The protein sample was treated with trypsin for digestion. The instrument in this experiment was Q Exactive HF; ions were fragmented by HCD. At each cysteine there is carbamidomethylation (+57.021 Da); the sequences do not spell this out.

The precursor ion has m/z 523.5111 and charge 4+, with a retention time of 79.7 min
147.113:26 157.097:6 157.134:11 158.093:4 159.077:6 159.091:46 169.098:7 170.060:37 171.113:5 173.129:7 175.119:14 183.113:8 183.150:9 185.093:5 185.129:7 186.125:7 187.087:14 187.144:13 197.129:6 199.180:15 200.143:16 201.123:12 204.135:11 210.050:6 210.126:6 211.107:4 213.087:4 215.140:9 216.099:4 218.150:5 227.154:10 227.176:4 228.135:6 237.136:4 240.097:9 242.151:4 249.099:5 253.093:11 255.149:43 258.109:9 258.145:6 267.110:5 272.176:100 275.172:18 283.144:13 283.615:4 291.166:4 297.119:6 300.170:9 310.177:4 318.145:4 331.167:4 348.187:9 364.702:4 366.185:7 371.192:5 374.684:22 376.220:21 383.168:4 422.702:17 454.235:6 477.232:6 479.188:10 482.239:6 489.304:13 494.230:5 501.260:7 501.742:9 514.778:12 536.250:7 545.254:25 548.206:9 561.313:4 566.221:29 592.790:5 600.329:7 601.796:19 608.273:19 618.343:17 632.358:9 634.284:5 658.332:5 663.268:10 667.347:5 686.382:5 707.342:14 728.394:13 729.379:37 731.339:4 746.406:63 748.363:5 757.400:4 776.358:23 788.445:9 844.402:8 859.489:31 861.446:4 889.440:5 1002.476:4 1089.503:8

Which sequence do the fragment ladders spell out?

Precursor at m/z 523.5111 and 4+, hence neutral mass 2090.015 Da.

Reading the y ions from the C-terminus, with water plus a proton (19.018) as the start:
y1 147.113: +128.095 = K
y2 204.135: +57.022 = G
y3 291.166: +87.031 = S
y4 348.187: +57.021 = G
y5 477.232: +129.045 = E
y6 608.273: +131.041 = M
y7 707.342: +99.069 = V
y8 844.402: +137.060 = H
y10 1002.476: +158.074 = maybe A + S, or G + T; order not shown
y11 1089.503: +87.027 = S
Delta (MH+ - last y): 1001.52 = a gap, not read here

With a proton (1.007) as the starting point, the b ladder from the N-terminus reads:
b2 185.093: +184.086 = maybe P + S; order not shown
b 566.221: +381.128 = a gap, not read here
b 663.268: +97.047 = P
b 776.358: +113.090 = L/I
b 889.440: +113.082 = L/I

Between the cleavages of b 889.440 and y 1089.503, by the precursor mass: 113.09 = L/I

Putting the steps together: [184.086 Da][381.128 Da]PLLLS[158.074 Da]HVMEGSGK. This is not a full sequence. Mass does not tell L from I, so L stands for either.

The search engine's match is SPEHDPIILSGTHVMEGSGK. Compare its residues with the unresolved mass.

SP weighs 184.085, for the gap of 184.086.
EHD weighs 381.128, for the gap of 381.128.
GT weighs 158.069, for the gap of 158.074.
Peptide mass: 2090.010 Da (calculated).

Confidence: 99%
What each peak is: y1 147.113, a2 157.097, b2 185.093, y2-H2O 186.125, y2 204.135, int(LSG) 258.145, b5++ 283.615, y3 291.166, y4-NH3 331.167, y4 348.187, int(SGTH) 383.168, y8++ 422.702, y5 477.232, int(PEHD) 479.188, y10++ 501.742, y11-H2O++ 536.250, y11++ 545.254, b5-H2O 548.206, b5 566.221, y12-H2O++ 592.790, y12++ 601.796, y6 608.273, y13++ 658.332, b6 663.268, y7 707.342, a7 748.363, b7 776.358, y8 844.402, a8 861.446, b8 889.440, y10 1002.476, y11 1089.503
Probably mixed in: WIQELTGAK/2 at m/z 523.29, with y2 218.150, y3 275.172, b2 300.170, y4 376.220, y5 489.304, y6 618.343, y7 746.406, y8 859.489